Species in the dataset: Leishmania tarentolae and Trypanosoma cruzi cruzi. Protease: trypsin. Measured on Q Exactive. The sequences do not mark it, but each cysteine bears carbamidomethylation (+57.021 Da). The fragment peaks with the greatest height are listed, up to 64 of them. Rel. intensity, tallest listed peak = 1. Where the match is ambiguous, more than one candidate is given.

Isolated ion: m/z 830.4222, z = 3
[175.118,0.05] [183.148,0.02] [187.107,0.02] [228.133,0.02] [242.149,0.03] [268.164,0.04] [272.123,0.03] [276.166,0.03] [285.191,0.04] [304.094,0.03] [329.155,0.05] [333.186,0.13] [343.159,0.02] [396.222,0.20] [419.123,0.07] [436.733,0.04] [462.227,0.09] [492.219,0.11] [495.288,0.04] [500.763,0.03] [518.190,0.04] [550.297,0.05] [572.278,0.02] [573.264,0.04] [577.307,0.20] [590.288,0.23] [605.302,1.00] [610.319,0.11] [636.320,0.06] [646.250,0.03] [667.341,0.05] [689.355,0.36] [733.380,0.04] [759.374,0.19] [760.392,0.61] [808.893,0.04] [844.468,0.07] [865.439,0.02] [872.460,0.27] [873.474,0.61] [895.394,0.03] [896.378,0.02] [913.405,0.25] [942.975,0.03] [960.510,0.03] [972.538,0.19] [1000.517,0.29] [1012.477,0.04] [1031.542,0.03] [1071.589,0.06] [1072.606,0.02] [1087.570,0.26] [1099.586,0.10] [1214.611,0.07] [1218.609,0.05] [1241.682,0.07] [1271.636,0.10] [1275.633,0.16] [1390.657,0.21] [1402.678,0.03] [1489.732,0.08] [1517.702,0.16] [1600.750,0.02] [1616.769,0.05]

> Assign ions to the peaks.
175.118 (y1); 276.166 (y2); 333.186 (y3); 462.227 (y4); 590.288 (y5); 689.355 (y6); 760.392 (y7); 873.474 (y8); 972.538 (y9); 1087.570 (y10); 1218.609 (y11); 1275.633 (y12); 1390.657 (y13); 1489.732 (y14); 942.975 (y18++); 329.155 (b3); 492.219 (b4); 605.302 (b5); 759.374 (b7); 872.460 (b8); 436.733 (b8++); 1000.517 (b9); 500.763 (b9++); 1099.586 (b10); 550.297 (b10++); 1214.611 (b11); 1271.636 (b12); 636.320 (b12++); 1402.678 (b13); 1517.702 (b14); 1616.769 (b15); 808.893 (b15++); 572.278 (y5-H2O); 573.264 (y5-NH3); 1600.750 (y15-NH3); 577.307 (a5); 844.468 (a8); 1071.589 (a10); 228.133 (internal-QV); 242.149 (internal-LQ); 268.164 (internal-IPG); 272.123 (internal-VDG); 304.094 (internal-DGM); 343.159 (internal-QVD); 396.222 (internal-PGLQ); 419.123 (internal-DGMD); 495.288 (internal-PGLQV); 610.319 (internal-PGLQVD)

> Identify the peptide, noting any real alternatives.
RGDYIPGLQVDGMDVLAVQEGTR 0.99

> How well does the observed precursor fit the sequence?
By calculation the m/z is 830.4200, which means an error of +2.7 ppm.

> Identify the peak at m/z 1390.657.
The ion at m/z 1390.657 is y13, corresponding to the last 13 residues (DGMDVLAVQEGTR), charge 1+.

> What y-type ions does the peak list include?
y1, y2, y3, y4, y5, y6, y7, y8, y9, y10, y11, y12, y13, y14 and y18.